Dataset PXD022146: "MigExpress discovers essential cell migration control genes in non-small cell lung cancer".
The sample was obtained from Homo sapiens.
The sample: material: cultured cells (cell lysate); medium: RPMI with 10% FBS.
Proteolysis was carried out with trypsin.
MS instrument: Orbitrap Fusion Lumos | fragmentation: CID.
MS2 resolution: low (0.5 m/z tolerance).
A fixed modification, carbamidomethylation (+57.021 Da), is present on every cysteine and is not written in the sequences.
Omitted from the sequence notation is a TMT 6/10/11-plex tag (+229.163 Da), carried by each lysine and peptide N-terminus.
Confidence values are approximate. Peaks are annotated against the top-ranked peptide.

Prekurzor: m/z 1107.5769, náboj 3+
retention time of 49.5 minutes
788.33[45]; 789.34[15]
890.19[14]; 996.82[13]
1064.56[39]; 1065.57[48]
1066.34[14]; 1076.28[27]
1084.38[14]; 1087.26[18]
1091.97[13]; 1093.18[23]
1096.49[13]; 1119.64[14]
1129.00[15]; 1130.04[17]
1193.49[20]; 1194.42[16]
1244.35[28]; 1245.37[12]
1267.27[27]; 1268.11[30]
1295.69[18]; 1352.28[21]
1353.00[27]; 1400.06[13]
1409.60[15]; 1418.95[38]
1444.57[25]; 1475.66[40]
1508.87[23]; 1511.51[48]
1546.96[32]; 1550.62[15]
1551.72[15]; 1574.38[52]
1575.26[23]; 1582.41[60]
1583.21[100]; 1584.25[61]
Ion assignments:
mz,ion
788.33,y(7)
1193.49,y(10) +EFE
1550.62,y(11) +K
996.82,y(15)++
1244.35,y(20)++
1475.66,y(24)++
1084.38,b(8)
1129.00,b(17)++
1267.27,b(19)++ +FE
1295.69,b(20)++ +G
1352.28,b(21)++ +L
1444.57,b(23)++ +LA
1064.56,y(9) or b(16)++
789.34,y(7) iso1
1194.42,y(10) iso1
1551.72,y(11) iso1
Hits:
* AANSCTSYSGTTLNLKEFEGLLAQMR 90%
Modified residues: only the fixed ones
Formula: C137[13C]8H236N36[15N]2O46S2
Intensity explained: 33%
Bonds covered: 11 of 25
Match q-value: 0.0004
Taxon: Homo sapiens